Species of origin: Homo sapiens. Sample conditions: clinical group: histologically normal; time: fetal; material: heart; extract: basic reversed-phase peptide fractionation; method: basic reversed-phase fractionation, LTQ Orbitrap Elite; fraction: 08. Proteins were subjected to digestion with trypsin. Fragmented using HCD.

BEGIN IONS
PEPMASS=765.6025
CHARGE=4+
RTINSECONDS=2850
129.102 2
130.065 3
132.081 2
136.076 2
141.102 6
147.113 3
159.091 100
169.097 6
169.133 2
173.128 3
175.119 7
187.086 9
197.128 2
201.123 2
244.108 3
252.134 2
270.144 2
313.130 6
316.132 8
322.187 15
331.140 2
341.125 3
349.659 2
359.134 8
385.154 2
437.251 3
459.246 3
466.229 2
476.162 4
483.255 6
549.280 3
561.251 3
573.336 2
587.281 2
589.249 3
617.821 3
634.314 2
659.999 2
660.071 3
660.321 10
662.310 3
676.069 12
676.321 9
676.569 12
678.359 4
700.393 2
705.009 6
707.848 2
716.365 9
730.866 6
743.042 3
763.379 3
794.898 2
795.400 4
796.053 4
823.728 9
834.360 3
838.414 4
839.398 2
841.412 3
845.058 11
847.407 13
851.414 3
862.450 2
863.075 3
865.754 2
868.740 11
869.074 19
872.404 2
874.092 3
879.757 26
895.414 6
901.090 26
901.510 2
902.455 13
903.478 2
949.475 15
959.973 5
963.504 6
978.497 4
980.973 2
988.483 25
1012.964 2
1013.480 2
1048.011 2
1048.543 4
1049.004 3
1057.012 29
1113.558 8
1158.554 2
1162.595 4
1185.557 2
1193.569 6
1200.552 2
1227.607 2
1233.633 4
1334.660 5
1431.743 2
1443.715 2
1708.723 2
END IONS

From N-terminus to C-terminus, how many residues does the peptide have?
Peptide length = 25 residues.

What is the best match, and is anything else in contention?
DGWPAM(ox)C(cam)IHGDKSQPERDWVLNEFR
Assignment confidence: 99%
Lower-ranked matches: none found

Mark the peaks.
159.091 is imm W, 1057.012 is y17++, 901.090 is y22+++, 988.483 is y16++, 869.074 is y21+++ isotope, 322.187 is y2, 902.455 is y14++, 676.569 is y22++++ 2nd isotope, 676.069 is y22++++, 845.058 is y20+++, 868.740 is y21+++, 676.321 is y22++++ isotope, 1113.558 is y18++, 316.132 is PAM(ox) internal, 359.134 is b3, 175.119 is y1, 169.097 is PA internal, 730.866 is y11++, 963.504 is y7, 141.102 is PA-CO internal, 1193.569 is y19++, 705.009 is y17+++, 959.973 is y15++, 476.162 is PAM(ox)C(cam) internal, 678.359 is y5, 838.414 is y13++, 796.053 is y19+++, 795.400 is y12++ isotope, 341.125 is b3-H2O, 244.108 is GW internal, 617.821 is y9++, 589.249 is PAM(ox)C(cam)I internal, 331.140 is a3, 1048.011 is y17-H2O++, 794.898 is y12++